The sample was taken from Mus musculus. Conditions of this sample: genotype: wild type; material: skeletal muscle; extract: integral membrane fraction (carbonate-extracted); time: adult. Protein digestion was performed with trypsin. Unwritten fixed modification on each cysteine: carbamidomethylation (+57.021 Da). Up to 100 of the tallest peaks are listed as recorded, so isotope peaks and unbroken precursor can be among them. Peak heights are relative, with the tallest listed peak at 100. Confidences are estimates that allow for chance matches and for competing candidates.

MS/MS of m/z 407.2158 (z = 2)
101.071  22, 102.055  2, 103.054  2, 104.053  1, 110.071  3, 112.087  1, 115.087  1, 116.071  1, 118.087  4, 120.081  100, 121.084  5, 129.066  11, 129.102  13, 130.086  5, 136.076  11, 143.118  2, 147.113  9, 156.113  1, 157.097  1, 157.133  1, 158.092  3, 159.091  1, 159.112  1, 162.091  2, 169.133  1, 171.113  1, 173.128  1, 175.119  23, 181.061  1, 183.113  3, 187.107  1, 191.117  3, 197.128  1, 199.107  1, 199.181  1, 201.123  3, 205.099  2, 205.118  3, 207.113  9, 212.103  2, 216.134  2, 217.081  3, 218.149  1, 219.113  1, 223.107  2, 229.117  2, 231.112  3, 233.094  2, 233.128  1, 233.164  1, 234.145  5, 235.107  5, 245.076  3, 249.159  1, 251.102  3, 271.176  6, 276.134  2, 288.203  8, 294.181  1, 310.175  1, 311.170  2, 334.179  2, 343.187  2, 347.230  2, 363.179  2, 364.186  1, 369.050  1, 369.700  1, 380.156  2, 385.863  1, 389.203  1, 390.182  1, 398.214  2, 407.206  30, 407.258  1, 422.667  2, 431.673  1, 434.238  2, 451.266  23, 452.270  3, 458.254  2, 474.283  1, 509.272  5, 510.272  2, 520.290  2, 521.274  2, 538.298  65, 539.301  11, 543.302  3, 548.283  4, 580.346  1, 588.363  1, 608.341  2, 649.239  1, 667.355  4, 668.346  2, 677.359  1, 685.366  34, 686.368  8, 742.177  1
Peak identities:
y(1)	175.119
y(2)	288.203
y(3)	451.266
y(4)	538.298
y(5)	685.366
y(5)^2	343.187
b(2)	129.066
b(3)	276.134
y(1)-NH3	158.092
y(2)-NH3	271.176
y(3)-NH3	434.238
y(4)-H2O	520.290
y(4)-NH3	521.274
y(5)-H2O	667.355
y(5)-H2O^2	334.179
y(6)-H2O^2	369.700
a(2)	101.071
p-H2O^2	398.214
int AF-CO	191.117
int FS-CO	207.113
int AF	219.113
int SY-CO	223.107
int FS	235.107
int SY	251.102
int SYL	364.186
immonium R-NH3	112.087
immonium F	120.081
immonium Y	136.076
immonium F 13C	121.084
y(3) 13C	452.270
y(4) 13C	539.301
y(5) 13C	686.368
Peptide: GAFSYLR, probability 0.98
Monoisotopic mass: 812.4181 Da
Backbone bonds with an ion: 5 of 6
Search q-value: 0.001
Organism: Mus musculus
Measured neutral mass: 812.417 Da